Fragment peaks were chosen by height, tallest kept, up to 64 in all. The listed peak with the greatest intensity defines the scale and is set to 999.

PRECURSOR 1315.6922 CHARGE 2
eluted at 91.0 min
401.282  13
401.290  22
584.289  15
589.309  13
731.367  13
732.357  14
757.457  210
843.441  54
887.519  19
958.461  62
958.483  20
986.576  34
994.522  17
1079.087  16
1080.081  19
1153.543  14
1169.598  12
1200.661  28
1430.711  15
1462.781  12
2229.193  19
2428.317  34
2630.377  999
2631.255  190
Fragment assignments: y3 +LLR 401.29, y7 757.46, y9 +TQ 986.58, y11 +DV 1200.66, y13 +YV 1462.78, y19^2 1079.09, y22 +ATV 2428.32, b8 843.44, b9 +D 958.46, b13 1430.71, b6-18 584.29, parent 2630.38
Top hit: AMATVQQLDPIYVDVTQPSTALLR
Match probability: 90%
Mods: none
Chemical formula: C116H192N30O37S
Theoretical neutral mass: 2629.3785 Da
Precursor error: -3.3 ppm
Intensity explained: 81%
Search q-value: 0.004
Cleavage: one end was not made by the enzyme

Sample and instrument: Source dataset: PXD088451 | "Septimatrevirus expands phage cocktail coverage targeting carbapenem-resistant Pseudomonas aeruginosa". Proteolysis: trypsin. These spectra were measured on timsTOF HT.